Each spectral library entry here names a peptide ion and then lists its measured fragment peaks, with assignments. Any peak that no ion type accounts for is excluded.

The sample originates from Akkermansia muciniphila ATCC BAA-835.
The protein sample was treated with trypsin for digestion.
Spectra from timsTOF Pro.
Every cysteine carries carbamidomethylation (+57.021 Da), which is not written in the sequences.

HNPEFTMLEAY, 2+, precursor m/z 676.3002
252.107: 59 <b2>
253.118: 215 <y2>
363.665: 95 <b6(2+)>
374.172: 77 <internal PEF>
382.159: 64 <y3>
420.176: 77 <b7-18(2+)>
429.180: 144 <b7(2+)>
478.203: 75 <b4>
495.239: 61 <y4>
597.275: 44 <a5>
625.274: 212 <b5>
708.307: 231 <b6-18>
719.338: 125 <internal PEFTML>
726.313: 460 <b6>
829.360: 91 <a7>
839.341: 226 <b7-18>
857.355: 823 <b7>
952.424: 62 <b8-18>
970.442: 999 <b8>
1099.488: 792 <b9>
Certainty: 99%